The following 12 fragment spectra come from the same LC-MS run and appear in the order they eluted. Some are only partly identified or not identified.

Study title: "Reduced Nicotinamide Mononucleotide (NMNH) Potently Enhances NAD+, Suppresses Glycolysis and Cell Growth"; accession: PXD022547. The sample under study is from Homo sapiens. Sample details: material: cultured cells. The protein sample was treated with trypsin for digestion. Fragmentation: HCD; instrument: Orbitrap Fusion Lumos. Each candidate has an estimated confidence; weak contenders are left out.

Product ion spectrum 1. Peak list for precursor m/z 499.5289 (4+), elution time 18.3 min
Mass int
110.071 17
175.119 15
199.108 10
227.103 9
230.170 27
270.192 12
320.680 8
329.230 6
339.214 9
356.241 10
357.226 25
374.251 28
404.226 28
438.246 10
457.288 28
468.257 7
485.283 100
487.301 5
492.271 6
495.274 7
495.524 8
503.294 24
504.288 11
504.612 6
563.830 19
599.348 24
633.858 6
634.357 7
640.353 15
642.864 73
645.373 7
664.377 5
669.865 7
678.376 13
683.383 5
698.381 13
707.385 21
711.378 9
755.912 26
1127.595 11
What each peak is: 175.119 -> y1 +R, 404.226 -> y3 +TQ, 503.294 -> y4 +V, 640.353 -> y5 +H, 320.680 -> y5++, 563.830 -> y7++ +EK(+229.16), 599.348 -> y8++ +A, 642.864 -> y9++ +S, 707.385 -> y10++ +E, 755.912 -> y11++ +P, 270.192 -> b2 +RL, 357.226 -> b3 +S, 485.283 -> b4 +Q, 711.378 -> b6 +PE, 678.376 -> b10++, 633.858 -> y9-H2O++, 634.357 -> y9-NH3++, 698.381 -> y10-H2O++, 339.214 -> b3-H2O, 468.257 -> b4-NH3, 669.865 -> b10-NH3++, 329.230 -> a3, 457.288 -> a4, 683.383 -> a6, 495.274 -> precursor-NH3++++, 199.108 -> int. PE-CO, 227.103 -> int. PE, 645.373 -> int. SAEK(+229.16), 110.071 -> Imm-H, 230.170 -> cleaved tag, 495.524 -> precursor-NH3++++ isotope
Shortlist:
- RLSQPESAEK(+229.16)HVTQR	0.99

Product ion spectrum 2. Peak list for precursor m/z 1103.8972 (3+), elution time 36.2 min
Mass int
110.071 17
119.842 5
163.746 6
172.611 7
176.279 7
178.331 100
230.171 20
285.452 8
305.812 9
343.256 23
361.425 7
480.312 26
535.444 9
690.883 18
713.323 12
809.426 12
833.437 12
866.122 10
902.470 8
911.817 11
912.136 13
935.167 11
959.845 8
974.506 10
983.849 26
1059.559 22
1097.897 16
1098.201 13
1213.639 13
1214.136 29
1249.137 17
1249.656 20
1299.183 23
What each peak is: 713.323 -> y7, 343.256 -> b1 +(+229.16)-L, 480.312 -> b2 +H, 690.883 -> b8++, 1213.639 -> b15++, 1249.137 -> b16++ +A, 1097.897 -> precursor-NH3+++, 110.071 -> Imm-H, 230.171 -> cleaved tag, 1214.136 -> b15++ isotope
Shortlist:
- (+229.16)-LHPESK(+229.16)DDK(+229.16)HGSYEDAVHSGALND at M+1	0.90

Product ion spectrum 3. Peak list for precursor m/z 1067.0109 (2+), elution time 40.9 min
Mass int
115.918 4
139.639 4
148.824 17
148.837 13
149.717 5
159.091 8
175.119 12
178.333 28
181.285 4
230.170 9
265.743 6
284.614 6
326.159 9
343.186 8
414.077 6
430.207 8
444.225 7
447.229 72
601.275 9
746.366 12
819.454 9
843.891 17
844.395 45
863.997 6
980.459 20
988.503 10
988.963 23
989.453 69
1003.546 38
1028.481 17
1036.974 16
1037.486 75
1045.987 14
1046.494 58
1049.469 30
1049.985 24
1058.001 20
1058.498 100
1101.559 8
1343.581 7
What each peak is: 175.119 -> y1 +R, 447.229 -> y4 +ANS, 746.366 -> y7 +ALD, 988.503 -> y9 +LE, 343.186 -> b2 +WR, 601.275 -> b4 +EE, 843.891 -> b13++, 430.207 -> y4-NH3, 326.159 -> b2-NH3, 1058.001 -> precursor-H2O++, 1058.498 -> precursor-NH3++, 159.091 -> Imm-W
Shortlist:
- WREEQMERLEALDANSR	0.90

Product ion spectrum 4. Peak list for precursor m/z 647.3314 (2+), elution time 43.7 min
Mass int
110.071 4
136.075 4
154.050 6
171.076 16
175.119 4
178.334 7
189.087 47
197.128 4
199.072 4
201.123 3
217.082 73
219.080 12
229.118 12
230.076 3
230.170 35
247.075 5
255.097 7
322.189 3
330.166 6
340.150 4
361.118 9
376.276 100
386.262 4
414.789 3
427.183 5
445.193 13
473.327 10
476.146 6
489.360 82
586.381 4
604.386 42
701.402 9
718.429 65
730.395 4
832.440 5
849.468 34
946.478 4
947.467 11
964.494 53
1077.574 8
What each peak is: 376.276 -> y1 +K(+229.16), 489.360 -> y2 +I, 604.386 -> y3 +D, 718.429 -> y4 +N, 849.468 -> y5 +M, 964.494 -> y6 +D, 1077.574 -> y7 +I, 217.082 -> b2 +SE, 330.166 -> b3 +I, 445.193 -> b4 +D, 586.381 -> y3-H2O, 701.402 -> y4-NH3, 832.440 -> y5-NH3, 946.478 -> y6-H2O, 947.467 -> y6-NH3, 199.072 -> b2-H2O, 427.183 -> b4-H2O, 189.087 -> a2, 201.123 -> int. ID-CO, 219.080 -> int. DM-CO, 229.118 -> int. ID, 230.076 -> int. ND, 247.075 -> int. DM, 361.118 -> int. DMN, 476.146 -> int. DMND, 230.170 -> cleaved tag
Shortlist:
- SEIDMNDIK(+229.16)	0.99

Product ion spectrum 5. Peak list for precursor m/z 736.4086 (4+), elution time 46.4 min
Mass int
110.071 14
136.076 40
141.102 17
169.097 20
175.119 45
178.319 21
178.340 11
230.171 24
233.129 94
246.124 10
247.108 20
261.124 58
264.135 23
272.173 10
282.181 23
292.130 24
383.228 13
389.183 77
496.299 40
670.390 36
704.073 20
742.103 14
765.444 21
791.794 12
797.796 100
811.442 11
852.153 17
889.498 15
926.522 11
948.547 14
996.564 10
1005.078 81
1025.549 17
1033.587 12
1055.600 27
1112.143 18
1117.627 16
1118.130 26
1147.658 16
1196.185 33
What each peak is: 175.119 -> y1 +R, 496.299 -> y4 +IAH, 811.442 -> y7 +LSD, 1005.078 -> y13++, 670.390 -> y13+++, 1055.600 -> y14++ +T, 704.073 -> y14+++, 1112.143 -> y15++ +L, 1147.658 -> y16++ +A, 765.444 -> y16+++, 1196.185 -> y17++ +P, 797.796 -> y17+++, 852.153 -> y18+++ +Y, 261.124 -> b2 +PY, 389.183 -> b3 +Q, 996.564 -> y13-NH3++, 233.129 -> a2, 141.102 -> int. PA-CO, 169.097 -> int. PA, 264.135 -> int. YQ-CO, 282.181 -> int. PAL, 292.130 -> int. YQ, 383.228 -> int. PALT, 110.071 -> Imm-H, 136.076 -> Imm-Y, 230.171 -> cleaved tag
Shortlist:
- PYQYPALTPEQK(+229.16)K(+229.16)ELSDIAHR	0.99

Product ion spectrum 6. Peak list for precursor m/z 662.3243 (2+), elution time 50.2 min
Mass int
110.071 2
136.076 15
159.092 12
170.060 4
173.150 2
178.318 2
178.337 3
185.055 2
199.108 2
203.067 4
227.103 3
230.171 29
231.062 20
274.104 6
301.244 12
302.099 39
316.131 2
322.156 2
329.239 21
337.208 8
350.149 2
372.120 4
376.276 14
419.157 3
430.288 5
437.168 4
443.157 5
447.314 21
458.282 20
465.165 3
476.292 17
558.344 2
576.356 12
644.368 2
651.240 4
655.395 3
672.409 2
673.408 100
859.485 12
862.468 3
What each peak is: 376.276 -> y1 +K(+229.16), 447.314 -> y2 +A, 576.356 -> y3 +E, 673.408 -> y4 +P, 337.208 -> y4++, 859.485 -> y5 +W, 231.062 -> b2 +DD, 302.099 -> b3 +A, 465.165 -> b4 +Y, 651.240 -> b5 +W, 430.288 -> y2-NH3, 558.344 -> y3-H2O, 655.395 -> y4-H2O, 203.067 -> a2, 274.104 -> a3, 437.168 -> a4, 199.108 -> int. PE-CO, 227.103 -> int. PE, 322.156 -> int. YW-CO, 350.149 -> int. YW, 136.076 -> Imm-Y, 159.092 -> Imm-W, 230.171 -> cleaved tag
Shortlist:
- DDAYWPEAK(+229.16)	0.99

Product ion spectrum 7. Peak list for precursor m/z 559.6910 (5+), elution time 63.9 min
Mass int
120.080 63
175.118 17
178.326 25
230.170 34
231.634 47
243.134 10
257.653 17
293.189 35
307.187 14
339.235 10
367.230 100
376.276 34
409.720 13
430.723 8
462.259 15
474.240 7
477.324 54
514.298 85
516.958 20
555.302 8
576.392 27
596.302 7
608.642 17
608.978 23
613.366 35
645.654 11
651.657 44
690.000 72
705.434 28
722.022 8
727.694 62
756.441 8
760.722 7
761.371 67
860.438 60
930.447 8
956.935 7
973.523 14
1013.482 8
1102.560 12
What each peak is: 175.118 -> y1 +R, 462.259 -> y3 +MR, 231.634 -> y3++, 409.720 -> y6++ +QLD, 474.240 -> y7++ +E, 596.302 -> y9++ +ML, 516.958 -> y10+++ +K(+229.16), 555.302 -> y11+++ +D, 608.642 -> y12+++ +C(+57.02), 651.657 -> y13+++ +E, 690.000 -> y14+++ +D, 727.694 -> y15+++ +L, 760.722 -> y16+++ +V, 367.230 -> b1 +(+229.16)-H, 514.298 -> b2 +F, 257.653 -> b2++, 613.366 -> b3 +V, 307.187 -> b3++, 930.447 -> y7-NH3, 339.235 -> a1, 243.134 -> int. LE, 120.080 -> Imm-F, 230.170 -> cleaved tag, 608.978 -> y12+++ isotope
Shortlist:
- (+229.16)-HFVLDEC(+57.02)DK(+229.16)MLEQLDMRR at M+1	0.99

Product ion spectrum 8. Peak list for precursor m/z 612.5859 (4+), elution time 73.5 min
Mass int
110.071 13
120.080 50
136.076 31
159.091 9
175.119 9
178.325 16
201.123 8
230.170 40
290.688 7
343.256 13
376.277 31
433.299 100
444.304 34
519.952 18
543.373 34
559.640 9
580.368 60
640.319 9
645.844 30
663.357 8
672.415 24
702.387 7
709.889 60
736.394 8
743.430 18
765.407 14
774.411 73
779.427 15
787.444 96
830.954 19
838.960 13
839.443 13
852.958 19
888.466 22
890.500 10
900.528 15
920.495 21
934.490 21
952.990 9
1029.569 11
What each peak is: 376.277 -> y1 +K(+229.16), 433.299 -> y2 +G, 580.368 -> y3 +F, 290.688 -> y3++, 743.430 -> y4 +Y, 890.500 -> y5 +F, 645.844 -> y8++ +ERD, 779.427 -> b11++, 519.952 -> b11+++, 852.958 -> b12++ +F, 934.490 -> b13++ +Y, 201.123 -> int. TV, 120.080 -> Imm-F, 136.076 -> Imm-Y, 230.170 -> cleaved tag
Shortlist:
- LTVEDLEK(+229.16)ERDFYFGK(+229.16)	0.90

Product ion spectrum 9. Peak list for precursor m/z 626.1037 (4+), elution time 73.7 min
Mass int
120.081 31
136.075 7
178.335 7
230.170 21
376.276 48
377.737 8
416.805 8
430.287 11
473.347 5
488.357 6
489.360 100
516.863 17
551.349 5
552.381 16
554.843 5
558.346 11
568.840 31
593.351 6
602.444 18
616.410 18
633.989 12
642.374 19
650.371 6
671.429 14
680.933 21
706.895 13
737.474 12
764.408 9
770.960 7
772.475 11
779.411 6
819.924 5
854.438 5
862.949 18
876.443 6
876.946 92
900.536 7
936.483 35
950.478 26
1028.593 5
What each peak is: 376.276 -> y1 +K(+229.16), 489.360 -> y2 +L, 602.444 -> y3 +I, 430.287 -> b2 +(+229.16)-SI, 593.351 -> b3 +Y, 650.371 -> b4 +G, 779.411 -> b5 +E, 568.840 -> b6++ +K(+229.16), 642.374 -> b7++ +F, 706.895 -> b8++ +E, 764.408 -> b9++ +D, 819.924 -> b10++ +E(-18.01), 876.946 -> b11++ +N, 950.478 -> b12++ +F, 120.081 -> Imm-F, 136.075 -> Imm-Y, 230.170 -> cleaved tag
Shortlist:
- (+229.16)-SIYGEK(+229.16)FEDE(-18.01)NFILK(+229.16)	0.55
- (+229.16)-SIYGEK(+229.16)FED(-18.01)ENFILK(+229.16)	0.35
Same sequence; the site is what is uncertain.

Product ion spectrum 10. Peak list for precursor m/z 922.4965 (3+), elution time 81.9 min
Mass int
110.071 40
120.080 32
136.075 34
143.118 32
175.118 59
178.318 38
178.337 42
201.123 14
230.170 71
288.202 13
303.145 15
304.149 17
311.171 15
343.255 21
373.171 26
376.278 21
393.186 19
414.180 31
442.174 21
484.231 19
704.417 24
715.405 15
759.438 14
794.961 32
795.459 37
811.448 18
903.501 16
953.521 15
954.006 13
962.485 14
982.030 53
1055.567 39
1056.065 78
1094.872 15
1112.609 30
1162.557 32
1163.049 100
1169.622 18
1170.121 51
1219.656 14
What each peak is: 175.118 -> y1 +R, 484.231 -> y4 +GHD, 962.485 -> y8, 759.438 -> y11++ +VVK(+229.16), 794.961 -> y12++ +A, 953.521 -> y15++ +TTD, 982.030 -> y16++ +G, 1055.567 -> y17++ +F, 1169.622 -> y19++ +DL, 311.171 -> b4-H2O, 143.118 -> a2, 373.171 -> int. TGVD, 110.071 -> Imm-H, 120.080 -> Imm-F, 230.170 -> cleaved tag, 795.459 -> y12++ isotope, 1056.065 -> y17++ isotope
Shortlist:
- GITGVDLFGTTDAVVK(+229.16)HVLEGHDR	0.90

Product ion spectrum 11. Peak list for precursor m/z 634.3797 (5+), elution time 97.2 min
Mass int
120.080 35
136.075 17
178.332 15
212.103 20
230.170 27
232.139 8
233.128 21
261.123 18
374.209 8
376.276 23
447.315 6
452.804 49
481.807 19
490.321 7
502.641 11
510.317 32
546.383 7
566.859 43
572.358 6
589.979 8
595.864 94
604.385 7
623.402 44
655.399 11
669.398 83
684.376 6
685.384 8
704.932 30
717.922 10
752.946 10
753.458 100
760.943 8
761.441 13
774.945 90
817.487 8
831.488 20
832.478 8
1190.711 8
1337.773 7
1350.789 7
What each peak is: 376.276 -> y1 +K(+229.16), 490.321 -> y2 +N, 452.804 -> y4++ +GK(+229.16), 510.317 -> y5++ +D, 566.859 -> y6++ +L, 623.402 -> y7++ +L, 704.932 -> y8++ +Y, 753.458 -> y9++ +P, 502.641 -> y9+++, 481.807 -> b4++, 1190.711 -> b6 +LD, 595.864 -> b6++, 669.398 -> b7++ +F, 717.922 -> b8++ +P, 774.945 -> b9++ +N, 831.488 -> b10++ +L, 212.103 -> int. PN, 233.128 -> int. PY-CO, 261.123 -> int. PY, 374.209 -> int. LPY, 120.080 -> Imm-F, 136.075 -> Imm-Y, 230.170 -> cleaved tag
Shortlist:
- (+229.16)-FK(+229.16)LDLDFPNLPYLLDGK(+229.16)NK(+229.16) at M+1	0.99

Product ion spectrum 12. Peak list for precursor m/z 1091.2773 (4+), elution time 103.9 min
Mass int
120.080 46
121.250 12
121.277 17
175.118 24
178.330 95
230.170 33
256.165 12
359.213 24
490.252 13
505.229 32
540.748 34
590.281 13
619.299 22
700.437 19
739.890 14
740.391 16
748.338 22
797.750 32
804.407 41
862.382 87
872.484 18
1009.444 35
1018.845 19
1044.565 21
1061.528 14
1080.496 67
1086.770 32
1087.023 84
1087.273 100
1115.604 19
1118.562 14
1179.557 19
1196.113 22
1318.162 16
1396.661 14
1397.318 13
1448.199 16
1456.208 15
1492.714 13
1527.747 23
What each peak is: 175.118 -> y1 +R, 739.890 -> y10++, 804.407 -> y11++ +E, 1196.113 -> y18++, 797.750 -> y18+++, 1456.208 -> y22++, 1061.528 -> y25+++ +EAA, 359.213 -> b1 +(+229.16)-E, 490.252 -> b2 +M, 619.299 -> b3 +E, 748.338 -> b4 +E, 862.382 -> b5 +N, 1009.444 -> b6 +F, 1080.496 -> b7 +A, 1179.557 -> b8 +V, 1086.770 -> precursor-NH3++++, 120.080 -> Imm-F, 230.170 -> cleaved tag, 740.391 -> y10++ isotope, 1087.023 -> precursor-NH3++++ isotope, 1087.273 -> precursor-NH3++++ 2nd isotope
Shortlist:
- (+229.16)-EMEENFAVEAANYQDTIGRLQDEIQNMK(+229.16)EEMAR at M+1	0.85